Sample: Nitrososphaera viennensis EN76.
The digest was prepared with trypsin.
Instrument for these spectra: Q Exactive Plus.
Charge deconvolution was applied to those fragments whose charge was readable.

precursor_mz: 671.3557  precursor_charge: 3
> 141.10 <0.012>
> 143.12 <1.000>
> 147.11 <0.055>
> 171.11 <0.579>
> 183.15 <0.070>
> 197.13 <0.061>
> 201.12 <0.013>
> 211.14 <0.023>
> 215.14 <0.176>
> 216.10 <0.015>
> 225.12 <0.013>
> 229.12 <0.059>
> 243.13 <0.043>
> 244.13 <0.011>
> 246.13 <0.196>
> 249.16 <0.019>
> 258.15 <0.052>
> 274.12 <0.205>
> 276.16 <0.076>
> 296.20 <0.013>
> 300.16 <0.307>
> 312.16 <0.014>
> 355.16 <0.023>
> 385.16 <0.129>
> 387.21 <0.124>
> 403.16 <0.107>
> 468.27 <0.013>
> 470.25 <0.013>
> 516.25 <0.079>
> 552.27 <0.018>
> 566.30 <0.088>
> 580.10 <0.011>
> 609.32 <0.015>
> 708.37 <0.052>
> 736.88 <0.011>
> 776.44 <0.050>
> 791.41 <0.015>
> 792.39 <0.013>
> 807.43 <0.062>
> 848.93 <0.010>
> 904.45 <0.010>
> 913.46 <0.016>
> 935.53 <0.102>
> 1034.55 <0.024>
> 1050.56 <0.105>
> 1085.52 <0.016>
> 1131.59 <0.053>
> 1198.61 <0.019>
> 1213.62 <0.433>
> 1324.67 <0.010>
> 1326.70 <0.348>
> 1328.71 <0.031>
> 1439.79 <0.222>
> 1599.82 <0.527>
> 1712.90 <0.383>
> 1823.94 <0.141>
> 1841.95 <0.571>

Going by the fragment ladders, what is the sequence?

At charge 3+, a precursor m/z of 671.3557 gives a neutral mass of 2011.045 Da.

y-ion ladder, read starting at the C-terminus, from H2O plus a proton (19.018):
y1 147.11: +128.09 = K
y2 276.16: +129.05 = E
y4 552.27: +276.11 = a gap consistent with E + F
y5 708.37: +156.10 = R
y6 807.43: +99.06 = V
y7 935.53: +128.10 = K
y8 1050.56: +115.03 = D
y9 1213.62: +163.06 = Y
y10 1326.70: +113.08 = L/I
y11 1439.79: +113.09 = L/I
y12 1599.82: +160.03 = C(+57.02)
y13 1712.90: +113.08 = L/I
y14 1841.95: +129.05 = E
End of the y ladder to MH+: 170.10 = a gap consistent with A + V, or G + L/I

The b series is read from the N-terminus and starts from a proton (1.007):
b2 171.11: +170.10 = a gap consistent with A + V, or G + L/I
b3 300.16: +129.05 = E

Sequence with mass gaps: <170.10>ELC(+57.02)LLYDKVR<276.11>EK. Leu and Ile weigh the same, so both are written L.

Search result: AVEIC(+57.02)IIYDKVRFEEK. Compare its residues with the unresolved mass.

AV accounts for the 170.10 gap (calc. 170.106).
FE accounts for the 276.11 gap (calc. 276.111).
Its calculated mass is 2011.045 Da, and the precursor gives 2011.045.

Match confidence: 0.99
Ions assigned: 147.11: y1 | 276.16: y2 | 552.27: y4 | 708.37: y5 | 807.43: y6 | 935.53: y7 | 468.27: y7²⁺ | 1050.56: y8 | 1213.62: y9 | 1326.70: y10 | 1439.79: y11 | 1599.82: y12 | 1712.90: y13 | 1841.95: y14 | 171.11: b2 | 300.16: b3 | 258.15: y2-H2O | 791.41: y12-H2O²⁺ | 1823.94: y14-H2O | 143.12: a2 | 201.12: internal VE-CO | 215.14: internal EI-CO | 225.12: internal EI-H2O | 229.12: internal VE | 243.13: internal EI | 244.13: internal DK | 246.13: internal IC(+57.02)-CO | 274.12: internal IC(+57.02) | 385.16: internal EIC(+57.02)-H2O | 387.21: internal IC(+57.02)I | 403.16: internal EIC(+57.02) | 516.25: internal EIC(+57.02)I